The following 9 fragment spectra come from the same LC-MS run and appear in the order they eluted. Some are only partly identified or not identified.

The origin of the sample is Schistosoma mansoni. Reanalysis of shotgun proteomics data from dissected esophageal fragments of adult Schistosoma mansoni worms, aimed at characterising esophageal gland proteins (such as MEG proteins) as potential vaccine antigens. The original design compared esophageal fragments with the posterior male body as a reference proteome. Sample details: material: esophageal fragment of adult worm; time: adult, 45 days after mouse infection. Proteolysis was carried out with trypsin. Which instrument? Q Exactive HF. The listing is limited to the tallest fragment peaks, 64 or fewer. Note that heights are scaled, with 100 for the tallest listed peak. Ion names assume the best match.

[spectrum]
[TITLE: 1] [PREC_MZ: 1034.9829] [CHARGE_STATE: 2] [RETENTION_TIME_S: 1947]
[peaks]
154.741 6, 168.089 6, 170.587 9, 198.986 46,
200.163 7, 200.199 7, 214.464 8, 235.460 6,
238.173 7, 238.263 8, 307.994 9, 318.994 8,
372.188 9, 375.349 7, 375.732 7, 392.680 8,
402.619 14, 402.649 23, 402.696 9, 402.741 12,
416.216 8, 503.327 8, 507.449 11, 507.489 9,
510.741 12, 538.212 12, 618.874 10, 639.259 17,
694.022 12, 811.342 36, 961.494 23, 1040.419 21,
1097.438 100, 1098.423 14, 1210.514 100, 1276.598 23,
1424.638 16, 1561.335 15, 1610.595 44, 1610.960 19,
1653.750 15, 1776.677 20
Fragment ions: {"y4": 538.212, "y5 +T": 639.259, "y7 +TA": 811.342, "y10 +GGD": 1040.419, "y11 +G": 1097.438, "y12 +I": 1210.514, "y14 +TI": 1424.638, "y17 +GAT": 1653.750, "b4": 416.216, "internal-KN[Deamidated]GA": 372.188}
Interpretation: ATKN[Deamidated]GATTIIGGGDTATC[Carbamidomethyl]C[Carbamidomethyl]AK - 90%
Elemental formula: C82H141N25O33S2 | Precursor mass error: -2.5 ppm | Bonds covered: 8 of 20

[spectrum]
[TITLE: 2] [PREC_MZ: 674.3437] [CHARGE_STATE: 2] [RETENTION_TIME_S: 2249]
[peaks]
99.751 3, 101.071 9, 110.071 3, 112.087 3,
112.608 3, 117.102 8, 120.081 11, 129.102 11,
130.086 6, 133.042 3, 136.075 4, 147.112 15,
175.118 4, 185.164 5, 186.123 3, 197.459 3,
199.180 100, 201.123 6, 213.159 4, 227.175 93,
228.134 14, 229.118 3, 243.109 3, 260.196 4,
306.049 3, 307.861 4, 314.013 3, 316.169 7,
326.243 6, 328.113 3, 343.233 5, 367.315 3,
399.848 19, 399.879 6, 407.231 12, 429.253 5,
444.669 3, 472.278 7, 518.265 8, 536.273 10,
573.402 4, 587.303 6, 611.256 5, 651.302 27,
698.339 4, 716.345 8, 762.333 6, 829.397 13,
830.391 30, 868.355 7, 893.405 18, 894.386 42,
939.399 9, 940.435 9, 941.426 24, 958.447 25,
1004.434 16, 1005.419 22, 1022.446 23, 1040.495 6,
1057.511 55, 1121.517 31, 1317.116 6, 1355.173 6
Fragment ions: {"y1 +K": 147.112, "y2 +I": 260.196, "y3 +M[Oxidation]": 407.231, "y4 +E": 536.273, "y5 +D": 651.302, "y7 +N[Deamidated]Q": 894.386, "y8 +Q": 1022.446, "y9 +V": 1121.517, "b2 +LL": 227.175, "b3 +V": 326.243, "y1-H2O": 129.102, "y1-NH3": 130.086, "y3-CH4SO": 343.233, "y4-CH4SO": 472.278, "y4-H2O": 518.265, "y5-CH4SO": 587.303, "y6-NH3": 762.333, "y7-CH4SO": 830.391, "y8-CH4SO": 958.447, "y8-H2O": 1004.434, "y8-NH3": 1005.419, "y9-CH4SO": 1057.511, "a2": 199.180, "internal-LV-CO": 185.164, "internal-LV": 213.159, "internal-VQ": 228.134, "imm Q": 101.071}
Interpretation: LLVQN[Deamidated]QDEM[Oxidation]IK - 80%; LLVQNQ[Deamidated]DEM[Oxidation]IK - 15%

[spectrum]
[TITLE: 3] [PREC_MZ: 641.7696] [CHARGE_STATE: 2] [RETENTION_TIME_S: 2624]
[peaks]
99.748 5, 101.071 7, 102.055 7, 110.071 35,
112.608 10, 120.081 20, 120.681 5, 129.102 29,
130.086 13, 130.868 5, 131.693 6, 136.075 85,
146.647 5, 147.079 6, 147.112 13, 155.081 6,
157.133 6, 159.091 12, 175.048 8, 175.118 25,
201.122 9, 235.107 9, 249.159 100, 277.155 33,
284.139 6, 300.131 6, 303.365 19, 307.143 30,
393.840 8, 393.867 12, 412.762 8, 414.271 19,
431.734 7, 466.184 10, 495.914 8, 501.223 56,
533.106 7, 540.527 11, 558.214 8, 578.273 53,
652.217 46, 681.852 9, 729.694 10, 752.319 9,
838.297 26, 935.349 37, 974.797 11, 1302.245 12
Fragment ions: {"y1 +K": 147.112, "y2 +C[Carbamidomethyl]": 307.143, "y4 +GH": 501.223, "y5 +C[Trioxidation]": 652.217, "y6 +W": 838.297, "y7 +P": 935.349, "b2 +LY": 277.155, "y1-H2O": 129.102, "y1-NH3": 130.086, "a2": 249.159, "internal-YA": 235.107, "internal-PW": 284.139, "imm H": 110.071, "imm Y": 136.075, "imm W": 159.091}
Interpretation: LYAPWC[Trioxidation]GHC[Carbamidomethyl]K - 90%
Elemental formula: C56H79N15O16S2 | Precursor mass error: -1.9 ppm | Bonds covered: 7 of 9 | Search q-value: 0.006

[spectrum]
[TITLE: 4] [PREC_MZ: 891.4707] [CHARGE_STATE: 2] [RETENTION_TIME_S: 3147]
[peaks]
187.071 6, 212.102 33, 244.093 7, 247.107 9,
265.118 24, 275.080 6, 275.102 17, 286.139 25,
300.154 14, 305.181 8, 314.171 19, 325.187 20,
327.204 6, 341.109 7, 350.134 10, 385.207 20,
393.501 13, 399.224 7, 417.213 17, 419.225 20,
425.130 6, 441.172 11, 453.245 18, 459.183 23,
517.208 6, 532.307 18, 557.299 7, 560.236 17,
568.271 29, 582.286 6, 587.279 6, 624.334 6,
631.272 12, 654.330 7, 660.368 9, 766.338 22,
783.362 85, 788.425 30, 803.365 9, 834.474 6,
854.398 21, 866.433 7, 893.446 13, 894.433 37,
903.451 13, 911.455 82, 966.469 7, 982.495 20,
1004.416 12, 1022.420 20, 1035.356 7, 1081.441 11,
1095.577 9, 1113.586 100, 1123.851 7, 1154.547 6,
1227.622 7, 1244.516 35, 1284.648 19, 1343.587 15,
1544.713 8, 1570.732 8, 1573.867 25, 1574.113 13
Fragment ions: -
Interpretation: no reliable match

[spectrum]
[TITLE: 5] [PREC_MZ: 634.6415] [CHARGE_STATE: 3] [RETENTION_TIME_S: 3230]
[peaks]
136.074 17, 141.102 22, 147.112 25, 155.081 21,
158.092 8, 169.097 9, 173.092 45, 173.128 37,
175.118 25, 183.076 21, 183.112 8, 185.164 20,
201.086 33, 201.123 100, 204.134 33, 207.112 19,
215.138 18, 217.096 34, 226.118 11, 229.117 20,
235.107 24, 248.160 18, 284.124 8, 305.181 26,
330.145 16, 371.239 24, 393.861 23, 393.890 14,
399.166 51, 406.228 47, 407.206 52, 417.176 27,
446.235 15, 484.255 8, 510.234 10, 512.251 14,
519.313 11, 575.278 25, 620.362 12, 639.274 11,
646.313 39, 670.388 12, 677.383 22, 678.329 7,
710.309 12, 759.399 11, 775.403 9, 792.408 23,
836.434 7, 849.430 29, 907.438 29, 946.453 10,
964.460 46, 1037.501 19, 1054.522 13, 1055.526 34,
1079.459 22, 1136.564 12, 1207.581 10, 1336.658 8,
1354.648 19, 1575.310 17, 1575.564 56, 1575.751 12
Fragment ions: -
Interpretation: unassigned

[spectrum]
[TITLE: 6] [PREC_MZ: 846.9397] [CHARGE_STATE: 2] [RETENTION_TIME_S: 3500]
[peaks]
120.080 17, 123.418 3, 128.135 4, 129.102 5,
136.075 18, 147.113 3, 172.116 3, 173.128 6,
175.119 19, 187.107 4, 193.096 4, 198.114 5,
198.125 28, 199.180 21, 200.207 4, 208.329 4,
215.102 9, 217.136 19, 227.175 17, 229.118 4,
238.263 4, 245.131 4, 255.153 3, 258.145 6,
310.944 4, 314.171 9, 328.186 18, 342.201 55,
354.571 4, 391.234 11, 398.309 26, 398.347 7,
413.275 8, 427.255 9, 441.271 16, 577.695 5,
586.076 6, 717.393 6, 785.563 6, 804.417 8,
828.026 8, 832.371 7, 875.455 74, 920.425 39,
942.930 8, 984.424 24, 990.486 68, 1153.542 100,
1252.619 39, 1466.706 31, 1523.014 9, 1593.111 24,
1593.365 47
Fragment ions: {"y1 +R": 175.119, "y6": 717.393, "y7 +S": 804.417, "y8 +A": 875.455, "y9 +N[Deamidated]": 990.486, "y10 +Y": 1153.542, "y11 +V": 1252.619, "y13 +DV": 1466.706, "b2 +II": 227.175, "b3 +D": 342.201, "b4 +V": 441.271, "a2": 199.180, "a4": 413.275, "internal-DV-CO": 187.107, "internal-DV": 215.102, "internal-ID": 229.118, "internal-DVV": 314.171, "internal-IDV": 328.186, "internal-IDVV": 427.255, "imm Y": 136.075}
Interpretation: IIDVVYN[Deamidated]ASSNELVR - 99%
Elemental formula: C74H121N19O26 | Precursor mass error: -4.8 ppm | Bonds covered: 9 of 14 | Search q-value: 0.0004

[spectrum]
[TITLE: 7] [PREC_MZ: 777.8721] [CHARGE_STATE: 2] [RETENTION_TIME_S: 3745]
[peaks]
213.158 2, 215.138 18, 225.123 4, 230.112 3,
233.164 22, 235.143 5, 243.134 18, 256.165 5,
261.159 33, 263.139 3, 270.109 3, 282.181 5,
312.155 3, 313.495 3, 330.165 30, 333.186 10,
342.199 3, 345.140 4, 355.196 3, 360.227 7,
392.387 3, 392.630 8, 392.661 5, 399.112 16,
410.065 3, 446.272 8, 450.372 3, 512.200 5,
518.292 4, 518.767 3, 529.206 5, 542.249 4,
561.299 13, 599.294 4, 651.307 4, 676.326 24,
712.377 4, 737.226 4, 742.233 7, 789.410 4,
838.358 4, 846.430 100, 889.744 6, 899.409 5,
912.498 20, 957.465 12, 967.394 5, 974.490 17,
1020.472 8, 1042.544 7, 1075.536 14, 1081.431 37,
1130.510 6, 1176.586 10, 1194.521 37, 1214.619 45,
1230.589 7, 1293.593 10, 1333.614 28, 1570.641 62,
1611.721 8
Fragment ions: {"y5": 651.307, "y9": 1081.431, "y10 +L": 1194.521, "y11 +V": 1293.593, "b2 +LF": 261.159, "b3 +V": 360.227, "a2": 233.164}
Interpretation: LFVLDEADEM[Oxidation]LDK isolated at M+1 - 50%; something unlisted - 50%

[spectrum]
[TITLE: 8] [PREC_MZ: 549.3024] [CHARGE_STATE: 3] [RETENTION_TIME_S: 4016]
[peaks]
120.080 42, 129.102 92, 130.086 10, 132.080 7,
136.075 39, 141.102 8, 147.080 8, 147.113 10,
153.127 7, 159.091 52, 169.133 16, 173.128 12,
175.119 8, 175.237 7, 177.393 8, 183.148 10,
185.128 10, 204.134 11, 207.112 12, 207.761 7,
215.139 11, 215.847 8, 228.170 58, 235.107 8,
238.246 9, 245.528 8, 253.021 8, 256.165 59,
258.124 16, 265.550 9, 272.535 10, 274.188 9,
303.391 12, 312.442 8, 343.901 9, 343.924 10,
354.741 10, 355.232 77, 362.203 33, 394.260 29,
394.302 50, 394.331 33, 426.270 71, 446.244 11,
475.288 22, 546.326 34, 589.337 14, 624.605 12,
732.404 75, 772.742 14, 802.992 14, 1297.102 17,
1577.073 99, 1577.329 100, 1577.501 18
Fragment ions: {"y1 +K": 147.113, "y2 +G": 204.134, "y4 +GT": 362.203, "y5 +I": 475.288, "y6 +A": 546.326, "y7 +W": 732.404, "b2 +[Carbamidomethyl]-VV": 256.165, "b3 +V": 355.232, "b4 +A": 426.270, "b5 +Y": 589.337, "y1-NH3": 130.086, "a1": 129.102, "a2": 228.170, "internal-AI": 185.128, "internal-AY-CO": 207.112, "internal-AY": 235.107, "internal-WA": 258.124, "imm Y": 136.075, "imm W": 159.091}
Interpretation: [Carbamidomethyl]-VVVAYEPVWAIGTGK - 75%; something unlisted - 25%

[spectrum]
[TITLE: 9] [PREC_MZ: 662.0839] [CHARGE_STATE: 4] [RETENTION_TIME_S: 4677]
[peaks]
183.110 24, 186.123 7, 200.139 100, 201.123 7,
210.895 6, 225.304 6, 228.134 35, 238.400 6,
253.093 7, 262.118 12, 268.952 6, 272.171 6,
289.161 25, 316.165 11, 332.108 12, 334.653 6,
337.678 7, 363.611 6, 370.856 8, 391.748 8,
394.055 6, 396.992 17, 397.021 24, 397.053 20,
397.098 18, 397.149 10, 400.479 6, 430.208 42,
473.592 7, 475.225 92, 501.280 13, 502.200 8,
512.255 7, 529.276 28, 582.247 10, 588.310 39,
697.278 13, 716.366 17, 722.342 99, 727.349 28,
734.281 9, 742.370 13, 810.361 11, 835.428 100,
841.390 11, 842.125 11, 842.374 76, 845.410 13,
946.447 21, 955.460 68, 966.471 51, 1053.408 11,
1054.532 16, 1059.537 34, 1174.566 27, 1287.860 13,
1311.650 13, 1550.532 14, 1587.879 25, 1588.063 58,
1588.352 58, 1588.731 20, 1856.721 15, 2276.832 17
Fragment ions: {"y8": 727.349, "y9 +N[Deamidated]": 842.374, "y10 +I": 955.460, "y11 +V": 1054.532, "y15^2+": 742.370, "b7": 722.342, "b8 +I": 835.428, "b9 +M": 966.471, "internal-PAF": 316.165, "internal-PAFN": 430.208, "internal-PAFNV": 529.276}
Interpretation: LAGHEDVIMPVPAFNVIN[Deamidated]GGSHAGNK - 90%
Elemental formula: C116H181N33O36S | Precursor mass error: -0.1 ppm | Bonds covered: 8 of 25 | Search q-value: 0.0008